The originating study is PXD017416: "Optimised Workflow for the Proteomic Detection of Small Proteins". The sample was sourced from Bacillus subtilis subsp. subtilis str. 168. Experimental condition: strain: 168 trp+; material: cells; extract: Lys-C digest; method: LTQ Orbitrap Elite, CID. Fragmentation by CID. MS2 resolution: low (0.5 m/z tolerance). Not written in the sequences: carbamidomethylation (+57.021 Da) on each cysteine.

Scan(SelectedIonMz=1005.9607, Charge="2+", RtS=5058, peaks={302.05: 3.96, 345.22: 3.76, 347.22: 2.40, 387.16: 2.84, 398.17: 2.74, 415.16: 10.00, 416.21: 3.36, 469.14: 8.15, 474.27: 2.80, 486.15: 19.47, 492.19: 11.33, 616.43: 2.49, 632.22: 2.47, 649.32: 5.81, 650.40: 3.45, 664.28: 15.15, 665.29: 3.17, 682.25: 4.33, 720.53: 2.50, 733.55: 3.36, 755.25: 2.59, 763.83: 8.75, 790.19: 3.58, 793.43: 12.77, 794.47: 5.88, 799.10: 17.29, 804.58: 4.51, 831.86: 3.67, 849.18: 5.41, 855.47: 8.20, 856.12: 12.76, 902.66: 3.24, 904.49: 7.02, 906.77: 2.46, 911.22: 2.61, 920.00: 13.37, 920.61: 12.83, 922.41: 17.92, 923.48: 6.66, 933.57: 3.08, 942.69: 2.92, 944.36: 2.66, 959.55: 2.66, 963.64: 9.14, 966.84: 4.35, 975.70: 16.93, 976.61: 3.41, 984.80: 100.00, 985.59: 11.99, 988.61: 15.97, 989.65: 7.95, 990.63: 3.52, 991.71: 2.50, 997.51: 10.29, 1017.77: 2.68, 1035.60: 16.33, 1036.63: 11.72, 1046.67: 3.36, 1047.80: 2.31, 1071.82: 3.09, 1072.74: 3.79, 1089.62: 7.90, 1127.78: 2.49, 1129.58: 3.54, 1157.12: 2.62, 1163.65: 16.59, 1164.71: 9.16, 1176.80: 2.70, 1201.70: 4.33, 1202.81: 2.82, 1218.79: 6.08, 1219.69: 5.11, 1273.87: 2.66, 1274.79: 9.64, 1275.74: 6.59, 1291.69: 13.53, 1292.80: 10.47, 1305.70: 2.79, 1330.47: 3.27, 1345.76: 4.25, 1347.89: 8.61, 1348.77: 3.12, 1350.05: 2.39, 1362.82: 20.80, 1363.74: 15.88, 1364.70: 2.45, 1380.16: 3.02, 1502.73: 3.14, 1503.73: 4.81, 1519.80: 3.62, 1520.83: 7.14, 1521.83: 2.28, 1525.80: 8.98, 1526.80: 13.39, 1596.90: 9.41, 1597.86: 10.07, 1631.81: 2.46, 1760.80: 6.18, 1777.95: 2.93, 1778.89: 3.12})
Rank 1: (carb)-EEIAYAQKIEEGDEESK [85%]; anything else [15%]
PTMs: carbamylation on the N-terminus; Theoretical neutral mass: 2009.9066 Da; Matched intensity: 54%; Backbone bonds with an ion: 13 of 16; Source protein: RNA polymerase sigma factor SigA (sigA, P06224); Location: 119-135
Assigned peaks:
302.05	b2+
345.22	y3-H2O+
387.16	a3+
415.16	b3+
416.21	b3+ iso1
474.27	y4-H2O+
486.15	b4+
492.19	y4+
649.32	b5+
664.28	y6+
665.29	y6+ iso1
720.53	b6+
763.83	y13++
793.43	y7+
794.47	y7+ iso1
799.10	y14++
855.47	y15++
904.49	y8-H2O+
920.00	y16++
922.41	y8+
923.48	y8+ iso1
959.55	b8-NH3+
1035.60	y9+
1036.63	y9+ iso1
1072.74	b9-NH3+
1089.62	b9+
1163.65	y10+
1164.71	y10+ iso1
1201.70	b10-NH3+
1202.81	b10-NH3+ iso1
1218.79	b10+
1219.69	b10+ iso1
1274.79	y11-NH3+
1275.74	y11-NH3+ iso1
1291.69	y11+
1292.80	y11+ iso1
1345.76	y12-NH3+
1347.89	b11+
1348.77	b11+ iso1
1362.82	y12+
1363.74	y12+ iso1
1502.73	b13-NH3+
1519.80	b13+
1525.80	y13+
1596.90	y14+
1597.86	y14+ iso1
1631.81	b14-NH3+
1760.80	b15-NH3+
1777.95	b15+
1778.89	b15+ iso1